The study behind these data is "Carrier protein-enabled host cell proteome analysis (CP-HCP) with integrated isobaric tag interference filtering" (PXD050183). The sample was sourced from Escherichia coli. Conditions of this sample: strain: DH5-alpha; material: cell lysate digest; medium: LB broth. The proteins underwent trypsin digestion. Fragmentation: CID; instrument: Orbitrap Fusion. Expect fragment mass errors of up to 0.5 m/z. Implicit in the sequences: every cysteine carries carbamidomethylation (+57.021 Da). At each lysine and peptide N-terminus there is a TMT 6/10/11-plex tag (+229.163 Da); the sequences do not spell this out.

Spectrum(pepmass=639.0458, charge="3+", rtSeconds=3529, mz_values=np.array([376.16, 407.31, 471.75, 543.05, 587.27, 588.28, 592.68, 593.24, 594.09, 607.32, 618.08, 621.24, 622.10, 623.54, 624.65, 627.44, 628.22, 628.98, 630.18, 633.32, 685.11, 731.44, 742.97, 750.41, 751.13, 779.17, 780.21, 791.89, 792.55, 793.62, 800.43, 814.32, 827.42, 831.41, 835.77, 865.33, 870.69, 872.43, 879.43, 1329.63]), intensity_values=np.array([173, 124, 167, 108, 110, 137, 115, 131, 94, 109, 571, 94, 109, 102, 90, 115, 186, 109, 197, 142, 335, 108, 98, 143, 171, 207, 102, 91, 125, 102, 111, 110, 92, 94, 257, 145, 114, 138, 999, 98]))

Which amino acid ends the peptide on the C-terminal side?
Arginine (R)

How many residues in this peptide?
The peptide is 13 residues long.

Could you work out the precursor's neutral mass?
1914.116 Da; that is (m/z − 1.00728) times 3.

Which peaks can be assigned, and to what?
731.44 -> y7, 587.27 -> b1, 407.31 -> b3²⁺, 471.75 -> b4²⁺, 593.24 -> b6²⁺, 628.22 -> b7²⁺, 685.11 -> b8²⁺, 750.41 -> b9²⁺, 800.43 -> b10²⁺, 835.77 -> b11²⁺, 607.32 -> y11-H2O²⁺, 633.32 -> precursor-H2O³⁺

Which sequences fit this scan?
KPEEIEALMVAAR
Reliability: 0.99
Alternatives: none close

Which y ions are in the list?
y7.

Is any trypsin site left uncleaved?
Zero.

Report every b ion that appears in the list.
b1, b3, b4, b6, b7, b8, b9, b10 and b11.

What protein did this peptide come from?
Xaa-Pro aminopeptidase (pepP, P15034), residues 427 to 439.